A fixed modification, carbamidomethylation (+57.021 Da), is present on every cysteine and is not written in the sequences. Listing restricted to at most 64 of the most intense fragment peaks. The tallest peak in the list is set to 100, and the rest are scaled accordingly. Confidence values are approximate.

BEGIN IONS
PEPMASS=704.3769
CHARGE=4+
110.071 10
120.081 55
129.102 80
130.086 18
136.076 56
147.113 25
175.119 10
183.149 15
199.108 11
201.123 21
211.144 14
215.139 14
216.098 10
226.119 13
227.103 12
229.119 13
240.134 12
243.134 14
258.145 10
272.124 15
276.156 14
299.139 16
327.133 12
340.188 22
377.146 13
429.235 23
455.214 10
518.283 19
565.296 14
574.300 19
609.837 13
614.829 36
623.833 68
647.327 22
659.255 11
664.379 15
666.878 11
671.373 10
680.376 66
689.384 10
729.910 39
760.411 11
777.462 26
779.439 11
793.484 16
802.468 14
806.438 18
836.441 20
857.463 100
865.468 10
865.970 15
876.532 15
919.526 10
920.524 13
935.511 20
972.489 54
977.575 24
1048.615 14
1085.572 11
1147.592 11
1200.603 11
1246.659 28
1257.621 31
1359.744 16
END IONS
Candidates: {"KW(ox)YRPELASVIVVGDIDPIEIEEK": "firm"}
Modifications: oxidation on W2; Elemental formula: C129H204N30O40; Calculated mass: 2813.4851 Da; Explained intensity: 71%; Cleavages seen: 14 of 23; Neutral mass: 2813.478 Da
Peak assignments: 129.102 is y1-H2O | 130.086 is y1-NH3 | 136.076 is imm(Y) | 147.113 is y1 | 183.149 is internal PI-CO | 199.108 is internal PE-CO | 201.123 is internal DI-CO | 211.144 is internal PI | 215.139 is internal EL-CO | 227.103 is internal PE | 229.119 is internal DI | 243.134 is internal EL | 258.145 is y2-H2O | 272.124 is internal VGD | 276.156 is y2 | 340.188 is internal PEL | 429.235 is y7^2 | 455.214 is internal DPIE | 518.283 is y4 | 565.296 is b9-H2O^2 | 574.300 is b9^2 | 614.829 is b10-H2O^2 | 623.833 is b10^2 | 647.327 is y5 | 671.373 is b11-H2O^2 | 680.376 is b11^2 | 729.910 is b12^2 | 760.411 is y6 | 779.439 is b13^2 | 857.463 is y7 | 865.468 is b15^2 | 865.970 is b15^2 13C | 972.489 is y8 | 1085.572 is y9 | 1147.592 is b9 | 1200.603 is y10 | 1246.659 is b10 | 1257.621 is y11 | 1359.744 is b11

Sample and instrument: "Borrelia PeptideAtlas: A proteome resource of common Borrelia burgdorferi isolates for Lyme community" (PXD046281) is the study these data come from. The origin of the sample is Borreliella burgdorferi. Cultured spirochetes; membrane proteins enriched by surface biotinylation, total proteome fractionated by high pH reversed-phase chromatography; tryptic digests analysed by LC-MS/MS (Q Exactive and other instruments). The sample: run type: fraction series; strain: B31-5A4; extract: total proteome, high pH reversed-phase fractionation; fraction: fraction 4.